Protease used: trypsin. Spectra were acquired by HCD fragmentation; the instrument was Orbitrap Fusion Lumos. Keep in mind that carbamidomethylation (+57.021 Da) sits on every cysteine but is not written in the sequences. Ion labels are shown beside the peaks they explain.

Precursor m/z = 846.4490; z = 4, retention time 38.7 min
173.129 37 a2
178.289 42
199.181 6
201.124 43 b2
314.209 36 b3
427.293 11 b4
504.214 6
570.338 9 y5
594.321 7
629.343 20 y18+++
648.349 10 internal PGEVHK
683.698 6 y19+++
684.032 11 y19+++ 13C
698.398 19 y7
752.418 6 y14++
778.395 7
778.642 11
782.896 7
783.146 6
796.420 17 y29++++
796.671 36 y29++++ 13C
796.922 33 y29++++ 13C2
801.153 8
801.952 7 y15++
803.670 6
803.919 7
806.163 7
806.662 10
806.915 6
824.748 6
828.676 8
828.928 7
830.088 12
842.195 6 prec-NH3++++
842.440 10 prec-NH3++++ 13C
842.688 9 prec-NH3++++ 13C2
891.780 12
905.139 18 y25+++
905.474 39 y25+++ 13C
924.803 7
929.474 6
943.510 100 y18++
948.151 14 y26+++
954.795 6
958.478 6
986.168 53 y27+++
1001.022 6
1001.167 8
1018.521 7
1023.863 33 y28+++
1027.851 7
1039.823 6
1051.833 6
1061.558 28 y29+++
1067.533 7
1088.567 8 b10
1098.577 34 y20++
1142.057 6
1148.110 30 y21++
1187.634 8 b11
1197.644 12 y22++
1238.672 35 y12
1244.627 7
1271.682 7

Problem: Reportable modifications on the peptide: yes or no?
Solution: No, none.

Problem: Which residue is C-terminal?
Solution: Arginine (R)

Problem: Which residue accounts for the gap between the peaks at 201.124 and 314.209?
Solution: gap=113.085; residue=leucine or isoleucine (L/I); residue mass=113.084

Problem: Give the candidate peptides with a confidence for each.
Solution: TVILNEGDFVVFYPGEVHKPLCAVGAPAQVR
Posterior probability: 99%